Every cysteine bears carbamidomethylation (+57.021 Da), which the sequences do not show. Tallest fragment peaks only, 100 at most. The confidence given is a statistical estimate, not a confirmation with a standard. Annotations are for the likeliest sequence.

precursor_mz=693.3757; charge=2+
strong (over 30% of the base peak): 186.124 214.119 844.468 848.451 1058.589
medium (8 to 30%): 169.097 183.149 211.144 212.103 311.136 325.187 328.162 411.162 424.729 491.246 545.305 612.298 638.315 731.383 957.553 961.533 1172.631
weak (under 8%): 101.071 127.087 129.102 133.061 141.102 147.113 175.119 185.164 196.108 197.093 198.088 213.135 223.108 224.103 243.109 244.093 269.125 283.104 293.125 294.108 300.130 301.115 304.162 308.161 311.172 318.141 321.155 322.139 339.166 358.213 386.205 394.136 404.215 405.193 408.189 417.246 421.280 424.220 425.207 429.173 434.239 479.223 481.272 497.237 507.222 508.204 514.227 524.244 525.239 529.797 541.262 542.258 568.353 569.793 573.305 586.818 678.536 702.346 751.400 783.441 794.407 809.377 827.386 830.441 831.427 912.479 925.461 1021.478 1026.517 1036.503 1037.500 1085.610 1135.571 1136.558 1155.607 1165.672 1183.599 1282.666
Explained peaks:
848.45,y(7)
186.12,a(2)
214.12,b(2)
1058.59,y(9)
1172.63,y(10)
328.16,b(3)
638.32,y(5)
325.19,internal-NPL
183.15,internal-PL-CO
211.14,internal-PL
212.10,internal-NP
424.73,y(7)++
491.25,y(4)
311.14,b(3)-NH3
961.53,y(8)
702.35,internal-PIFSQE
197.09,b(2)-NH3
751.40,y(6)
101.07,immonium Q
147.11,y(1)
196.11,b(2)-H2O
1155.61,y(10)-NH3
358.21,internal-PIF
830.44,y(7)-H2O
408.19,b(4)-NH3
573.31,internal-PIFSQ
586.82,y(10)++
481.27,y(8)++
529.80,y(9)++
831.43,y(7)-NH3
421.28,internal-PLPI
129.10,y(1)-H2O
386.21,y(3)-H2O
568.35,internal-PLPIF
311.17,internal-VNP
404.22,y(3)
First choice: NVNPLPIFSQEK
Probability: 0.99
Chemical formula: C63H100N16O19
Calculated mass: 1384.7351 Da
Precursor error: +1.3 ppm
Protein's organism: Synechocystis sp.
Precursor neutral mass: 1384.737 Da
Residues whose order the peaks leave open: N1-V2, Q10-E11

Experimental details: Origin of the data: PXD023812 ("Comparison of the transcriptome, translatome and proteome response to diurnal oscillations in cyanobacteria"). Species of origin: Synechocystis sp. PCC 6803 substr. GT-I. The proteins underwent trypsin digestion. Fragmentation by HCD; spectra measured on Q Exactive HF.